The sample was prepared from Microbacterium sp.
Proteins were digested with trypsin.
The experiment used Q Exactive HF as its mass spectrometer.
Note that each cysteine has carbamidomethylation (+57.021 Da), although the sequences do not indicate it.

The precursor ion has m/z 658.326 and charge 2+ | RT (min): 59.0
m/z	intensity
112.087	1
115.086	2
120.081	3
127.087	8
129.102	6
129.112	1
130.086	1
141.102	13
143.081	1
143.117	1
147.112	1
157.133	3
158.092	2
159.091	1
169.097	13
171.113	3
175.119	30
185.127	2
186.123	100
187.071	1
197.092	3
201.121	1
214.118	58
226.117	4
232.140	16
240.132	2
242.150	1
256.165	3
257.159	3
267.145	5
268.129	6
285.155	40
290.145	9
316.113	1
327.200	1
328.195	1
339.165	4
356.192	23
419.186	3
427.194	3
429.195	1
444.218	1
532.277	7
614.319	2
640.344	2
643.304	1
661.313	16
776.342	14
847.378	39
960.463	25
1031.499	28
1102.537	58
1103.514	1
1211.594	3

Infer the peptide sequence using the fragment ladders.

A neutral mass of 1314.637 Da follows from the precursor at m/z 658.326 with charge 2+.

y ions read from the C-terminal end; the starting point is water plus a proton (19.018):
y1 175.119: +156.101 = R
y2 290.145: +115.026 = D
y3 419.186: +129.041 = E
y4 532.277: +113.091 = L/I
y5 661.313: +129.036 = E
y6 776.342: +115.029 = D
y7 847.378: +71.036 = A
y8 960.463: +113.085 = L/I
y9 1031.499: +71.036 = A
y10 1102.537: +71.038 = A
The last y ion falls 213.11 short of MH+, which corresponds to maybe G + R, or N + V; order not shown

b series, read from the N-terminus, beginning at a proton (1.007):
b2 214.118: +213.111 = maybe G + R, or N + V; order not shown
b3 285.155: +71.037 = A
b4 356.192: +71.037 = A

Partial sequence: [213.111]AALADELEDR. Each L may be isoleucine.

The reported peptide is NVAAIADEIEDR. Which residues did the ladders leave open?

213.111 Da is NV, whose residues add up to 213.111.
Total: 1314.642 Da calculated, 1314.637 Da from the precursor.

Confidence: 99%
Assignments:
186.123 → a2
214.118 → b2
1102.537 → y10
285.155 → b3
847.378 → y7
175.119 → y1
1031.499 → y9
960.463 → y8
356.192 → b4
661.313 → y5
776.342 → y6
290.145 → y2
532.277 → y4
268.129 → b3-NH3
267.145 → b3-H2O
339.165 → b4-NH3
256.165 → int AAI
257.159 → a3
157.133 → int AI-CO
171.113 → int VA
419.186 → y3
197.092 → b2-NH3
158.092 → y1-NH3
185.127 → int AI
115.086 → int AA-CO
242.150 → int VAA
643.304 → y5-H2O
143.117 → int VA-CO
129.112 → immonium R
112.087 → immonium R-NH3
429.195 → int IADE
143.081 → int AA
327.200 → int AAIA
328.195 → a4
187.071 → int AD
316.113 → int ADE